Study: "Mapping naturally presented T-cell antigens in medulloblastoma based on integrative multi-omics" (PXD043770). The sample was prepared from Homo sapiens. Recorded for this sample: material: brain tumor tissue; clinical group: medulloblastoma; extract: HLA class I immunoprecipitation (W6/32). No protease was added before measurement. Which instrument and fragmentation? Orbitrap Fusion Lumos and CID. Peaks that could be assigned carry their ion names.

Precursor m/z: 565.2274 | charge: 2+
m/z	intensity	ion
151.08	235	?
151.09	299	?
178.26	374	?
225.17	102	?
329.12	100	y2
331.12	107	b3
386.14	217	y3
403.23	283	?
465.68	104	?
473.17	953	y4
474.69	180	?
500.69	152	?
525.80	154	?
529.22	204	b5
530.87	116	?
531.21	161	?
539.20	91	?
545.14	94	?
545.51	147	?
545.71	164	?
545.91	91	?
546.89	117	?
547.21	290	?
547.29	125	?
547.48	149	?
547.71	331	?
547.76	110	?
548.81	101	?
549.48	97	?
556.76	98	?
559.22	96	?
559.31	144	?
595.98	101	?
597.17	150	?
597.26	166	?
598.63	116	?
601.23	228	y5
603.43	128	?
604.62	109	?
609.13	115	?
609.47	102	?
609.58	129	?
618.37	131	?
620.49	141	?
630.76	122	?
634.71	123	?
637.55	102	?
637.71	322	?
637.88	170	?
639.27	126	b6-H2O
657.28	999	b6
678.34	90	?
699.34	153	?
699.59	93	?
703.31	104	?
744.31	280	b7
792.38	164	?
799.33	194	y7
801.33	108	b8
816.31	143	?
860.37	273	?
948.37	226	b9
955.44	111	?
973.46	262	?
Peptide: QSDPTQSGM(+15.99)Y
Reliability: 99%
Calculated mass: 1128.4394 Da
Share of listed intensity explained: 32%
Bonds covered: 6 of 9
Precursor neutral mass: 1128.440 Da